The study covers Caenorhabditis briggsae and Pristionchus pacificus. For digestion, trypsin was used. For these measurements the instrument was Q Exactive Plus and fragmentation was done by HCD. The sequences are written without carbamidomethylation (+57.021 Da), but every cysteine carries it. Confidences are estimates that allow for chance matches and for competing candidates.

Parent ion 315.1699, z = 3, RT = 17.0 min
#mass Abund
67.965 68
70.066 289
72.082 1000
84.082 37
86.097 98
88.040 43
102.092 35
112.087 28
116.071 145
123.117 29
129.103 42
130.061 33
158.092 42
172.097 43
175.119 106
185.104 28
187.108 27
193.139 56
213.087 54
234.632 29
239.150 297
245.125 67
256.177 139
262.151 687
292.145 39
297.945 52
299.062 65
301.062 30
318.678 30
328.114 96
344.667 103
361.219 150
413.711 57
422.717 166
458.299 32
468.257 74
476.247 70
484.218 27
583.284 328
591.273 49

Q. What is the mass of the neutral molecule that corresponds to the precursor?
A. 942.488 Da = 3 × (m/z − 1.00728).

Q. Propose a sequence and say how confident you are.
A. VRPDDVSR
How sure: confident

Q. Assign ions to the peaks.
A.
m/z 70.066: immonium P
m/z 72.082: immonium V
m/z 88.040: immonium D
m/z 112.087: immonium R-NH3
m/z 158.092: y1-NH3
m/z 175.119: y1
m/z 187.108: internal-VS
m/z 213.087: internal-PD
m/z 234.632: b4^2+
m/z 239.150: b2-NH3
m/z 245.125: y2-NH3
m/z 256.177: b2
m/z 262.151: y2
m/z 292.145: b5^2+
m/z 328.114: internal-PDD
m/z 344.667: y6^2+
m/z 361.219: y3
m/z 413.711: y7-H2O^2+
m/z 422.717: y7^2+
m/z 468.257: b4
m/z 476.247: y4
m/z 484.218: internal-RPDD
m/z 583.284: b5
m/z 591.273: y5

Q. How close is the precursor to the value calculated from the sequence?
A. Theoretical m/z = 315.1700, thus error = -0.4 ppm.